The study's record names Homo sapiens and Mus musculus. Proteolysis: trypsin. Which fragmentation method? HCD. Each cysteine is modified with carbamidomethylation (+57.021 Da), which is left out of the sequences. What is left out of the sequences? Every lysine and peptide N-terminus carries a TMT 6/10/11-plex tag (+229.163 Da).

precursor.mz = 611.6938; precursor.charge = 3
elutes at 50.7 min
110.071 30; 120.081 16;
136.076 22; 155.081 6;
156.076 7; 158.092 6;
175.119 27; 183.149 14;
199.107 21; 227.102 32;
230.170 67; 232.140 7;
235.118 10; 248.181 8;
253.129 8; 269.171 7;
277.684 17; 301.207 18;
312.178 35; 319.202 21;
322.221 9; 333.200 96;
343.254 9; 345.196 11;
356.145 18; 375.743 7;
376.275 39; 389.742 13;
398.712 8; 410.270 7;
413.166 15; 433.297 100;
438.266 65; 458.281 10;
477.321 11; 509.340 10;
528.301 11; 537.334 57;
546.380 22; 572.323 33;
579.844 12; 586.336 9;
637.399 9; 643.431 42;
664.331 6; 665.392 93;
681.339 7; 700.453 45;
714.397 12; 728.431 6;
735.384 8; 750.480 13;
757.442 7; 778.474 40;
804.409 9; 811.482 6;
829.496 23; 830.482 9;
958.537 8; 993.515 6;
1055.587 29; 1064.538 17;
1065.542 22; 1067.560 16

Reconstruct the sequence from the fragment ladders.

The 3+ precursor ion, m/z 611.6938, has neutral mass 1832.060 Da.

y series (read from the C-terminus; start 19.018, water plus a proton):
y1 376.275: +357.257 = K(+229.16)
y2 433.297: +57.022 = G
y3 546.380: +113.083 = L/I
y4 643.431: +97.051 = P
y5 700.453: +57.022 = G
y6 829.496: +129.043 = E
y7 958.537: +129.041 = E
y8 1055.587: +97.050 = P
Step from the final y ion to the whole peptide (MH+): 777.48 = an unresolved gap

b series | from N-terminus | start H+ (1.007):
b1 301.207: +300.200 = A with the terminal +229.16
b2 438.266: +137.059 = H
b3 537.334: +99.068 = V
b4 665.392: +128.058 = Q
b5 778.474: +113.082 = L/I

The matching sequence is AHVQIPEEGPIGK, which has a calculated mass of 1832.056 Da. The mass differences alone cannot distinguish L from I.

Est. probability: 99%
Peak labels: y2 at 433.297, b4++ at 333.200, b4 at 665.392, whole tag at 230.170, b2 at 438.266, b3 at 537.334, y5 at 700.453, y4 at 643.431, b5 at 778.474, y1 at 376.275, PE internal at 227.102, imm H at 110.071, y8 at 1055.587, y6 at 829.496, y3 at 546.380, PE-CO internal at 199.107, b1 at 301.207, PEE internal at 356.145, PEEG internal at 413.166, a5 at 750.480, b5++ at 389.742, y8++ at 528.301, a3 at 509.340, y4++ at 322.221, a4 at 637.399, y7 at 958.537, a2 at 410.270, b3++ at 269.171, y6-H2O at 811.482, GP internal at 155.081